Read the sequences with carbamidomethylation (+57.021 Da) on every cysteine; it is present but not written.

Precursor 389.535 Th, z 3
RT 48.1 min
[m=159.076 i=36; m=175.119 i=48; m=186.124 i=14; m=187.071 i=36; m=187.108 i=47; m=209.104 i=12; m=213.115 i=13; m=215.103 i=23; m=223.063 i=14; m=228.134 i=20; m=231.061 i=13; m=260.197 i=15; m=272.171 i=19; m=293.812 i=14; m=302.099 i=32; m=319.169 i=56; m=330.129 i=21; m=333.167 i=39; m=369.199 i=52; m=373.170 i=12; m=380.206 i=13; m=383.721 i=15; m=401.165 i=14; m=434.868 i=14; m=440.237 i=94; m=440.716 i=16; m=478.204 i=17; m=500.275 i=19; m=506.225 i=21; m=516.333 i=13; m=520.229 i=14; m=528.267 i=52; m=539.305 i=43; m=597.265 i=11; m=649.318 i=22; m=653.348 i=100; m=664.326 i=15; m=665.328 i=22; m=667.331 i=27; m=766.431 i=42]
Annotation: 175.12: y1, 369.20: y3, 440.24: y4, 539.31: y5, 653.35: y6, 766.43: y7, 383.72: y7 2+, 187.07: b2, 302.10: b3, 401.17: b4, 159.08: a2, 373.17: a4, 187.11: int(DV-CO), 215.10: int(DV), 228.13: int(IN), 231.06: int(DD), 330.13: int(DDV)
ID: ADDVINVAGHR
Posterior probability: 99%
Modifications: none
Molecular formula: C48H79N17O17
Monoisotopic mass: 1165.5840 Da
Matched intensity: 58%
Bonds covered: 8 of 10
Protein's organism: Aquifex aeolicus
Measured neutral mass: 1165.583 Da
Order taken from the database: A1-D2, G9-H10

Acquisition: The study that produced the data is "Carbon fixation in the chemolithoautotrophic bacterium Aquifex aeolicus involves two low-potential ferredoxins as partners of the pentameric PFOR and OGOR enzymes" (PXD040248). The analysed material came from Aquifex aeolicus. Sample details: strain: VF5; material: cells; medium: SME mineral medium with thiosulfate under H2/CO2; time: late exponential phase; extract: total protein extract (5% SDS), S-Trap digestion. Proteins were digested with trypsin. The peptide ions were fragmented by HCD; the mass spectrometer was Q Exactive.